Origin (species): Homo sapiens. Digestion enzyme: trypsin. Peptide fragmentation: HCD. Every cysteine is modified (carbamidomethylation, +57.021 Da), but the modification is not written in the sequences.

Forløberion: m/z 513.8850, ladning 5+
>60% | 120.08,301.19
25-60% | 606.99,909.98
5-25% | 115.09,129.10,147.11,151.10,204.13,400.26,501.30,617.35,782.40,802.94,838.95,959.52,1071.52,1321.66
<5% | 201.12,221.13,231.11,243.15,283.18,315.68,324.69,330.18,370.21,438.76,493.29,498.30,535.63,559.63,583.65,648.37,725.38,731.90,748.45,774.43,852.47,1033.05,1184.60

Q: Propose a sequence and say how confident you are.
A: AAINKHIQTLRDWGVDVFTVPGK, probability 99%

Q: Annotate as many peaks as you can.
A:
m/z 147.11: y1
m/z 204.13: y2
m/z 301.19: y3
m/z 151.10: y3++
m/z 400.26: y4
m/z 501.30: y5
m/z 648.37: y6
m/z 324.69: y6++
m/z 370.21: b4
m/z 498.30: b5
m/z 748.45: b7
m/z 438.76: b8++
m/z 774.43: b13++
m/z 802.94: b14++
m/z 535.63: b14+++
m/z 852.47: b15++
m/z 909.98: b16++
m/z 606.99: b16+++
m/z 959.52: b17++
m/z 1033.05: b18++
m/z 129.10: y1-H2O
m/z 283.18: y3-H2O
m/z 315.68: y6-H2O++
m/z 617.35: b6-H2O
m/z 115.09: a2
m/z 201.12: internal-TV
m/z 243.15: internal-NK
m/z 493.29: internal-INKH
m/z 120.08: F immonium

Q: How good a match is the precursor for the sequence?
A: Using the theoretical m/z of 513.8845, one obtains an error of +0.9 ppm.